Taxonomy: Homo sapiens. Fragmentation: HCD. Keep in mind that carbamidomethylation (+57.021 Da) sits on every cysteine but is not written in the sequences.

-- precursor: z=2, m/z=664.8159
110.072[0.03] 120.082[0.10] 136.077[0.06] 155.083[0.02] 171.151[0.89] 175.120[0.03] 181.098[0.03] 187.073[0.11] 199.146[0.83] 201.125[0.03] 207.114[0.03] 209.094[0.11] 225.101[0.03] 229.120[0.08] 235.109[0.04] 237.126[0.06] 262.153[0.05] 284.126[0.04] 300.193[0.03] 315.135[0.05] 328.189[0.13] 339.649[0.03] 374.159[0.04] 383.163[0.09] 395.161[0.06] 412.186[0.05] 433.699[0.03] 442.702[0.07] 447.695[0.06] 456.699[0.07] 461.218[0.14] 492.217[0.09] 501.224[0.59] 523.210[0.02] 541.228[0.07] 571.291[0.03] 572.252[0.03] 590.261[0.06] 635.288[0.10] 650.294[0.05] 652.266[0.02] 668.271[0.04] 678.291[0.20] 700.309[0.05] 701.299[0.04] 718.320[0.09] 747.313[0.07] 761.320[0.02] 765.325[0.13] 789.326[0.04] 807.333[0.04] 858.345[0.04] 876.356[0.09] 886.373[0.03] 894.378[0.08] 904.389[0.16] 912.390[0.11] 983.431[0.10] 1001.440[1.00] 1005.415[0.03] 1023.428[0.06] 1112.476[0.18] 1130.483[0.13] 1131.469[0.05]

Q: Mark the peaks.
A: y2 +FA (237.126) | y4 +HS (461.218) | y5 +E (590.261) | y6 +Q (718.320) | y8 +GE (904.389) | y9 +P (1001.440) | y9^2 (501.224) | y10 +E (1130.483) | b2 +VV (199.146) | b3 +E (328.189) | y5-H2O (572.252) | y6-H2O (700.309) | y6-NH3 (701.299) | y8-H2O (886.373) | y9-H2O (983.431) | y9-H2O^2 (492.217) | y10-H2O (1112.476) | a2 (171.151) | a3 (300.193) | internal PG (155.083) | internal GE (187.073) | internal VE-CO (201.125) | internal SF-CO (207.114) | internal HS (225.101) | internal VE (229.120) | internal SF (235.109) | internal EPG (284.126) | internal GEQ (315.135) | internal PGEQ (412.186) | internal PGEQE (541.228) | internal PGEQEH (678.291) | immonium H (110.072) | immonium F (120.082)

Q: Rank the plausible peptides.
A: VVEPGEQEHSFA [99%]

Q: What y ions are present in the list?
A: y2, y4, y5, y6, y8, y9 and y10.

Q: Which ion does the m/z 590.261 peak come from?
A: The peak at m/z 590.261 is the ion y5, which here means the last 5 residues (EHSFA), charge 1+.

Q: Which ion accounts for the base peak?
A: The peak at m/z 1001.440 belongs to y9, i.e. the last 9 residues (PGEQEHSFA), charge 1+.